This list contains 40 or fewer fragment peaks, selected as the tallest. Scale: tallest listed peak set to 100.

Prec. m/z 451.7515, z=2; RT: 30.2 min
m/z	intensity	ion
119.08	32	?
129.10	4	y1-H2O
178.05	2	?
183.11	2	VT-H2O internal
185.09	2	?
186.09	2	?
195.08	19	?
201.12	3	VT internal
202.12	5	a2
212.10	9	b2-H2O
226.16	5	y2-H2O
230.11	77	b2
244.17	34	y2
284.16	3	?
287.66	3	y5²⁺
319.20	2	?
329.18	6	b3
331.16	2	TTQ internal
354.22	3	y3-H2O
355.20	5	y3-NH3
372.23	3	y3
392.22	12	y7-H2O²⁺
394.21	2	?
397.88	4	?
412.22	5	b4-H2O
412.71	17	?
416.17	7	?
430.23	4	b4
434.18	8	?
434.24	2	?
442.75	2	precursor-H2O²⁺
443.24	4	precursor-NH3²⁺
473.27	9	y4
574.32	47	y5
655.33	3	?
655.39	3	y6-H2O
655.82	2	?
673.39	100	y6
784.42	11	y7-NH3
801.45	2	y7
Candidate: TQVTTQPK, 99%
Modified residues: none
Chemical formula: C38H67N11O14
Monoisotopic mass: 901.4869 Da
Share of listed intensity explained: 77%
Cleavages seen: 6 of 7
Taxon: Homo sapiens
Measured neutral mass: 901.488 Da
Order not shown by the fragments: P7-K8

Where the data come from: The sample was obtained from Homo sapiens. Ion dissociation was performed by HCD.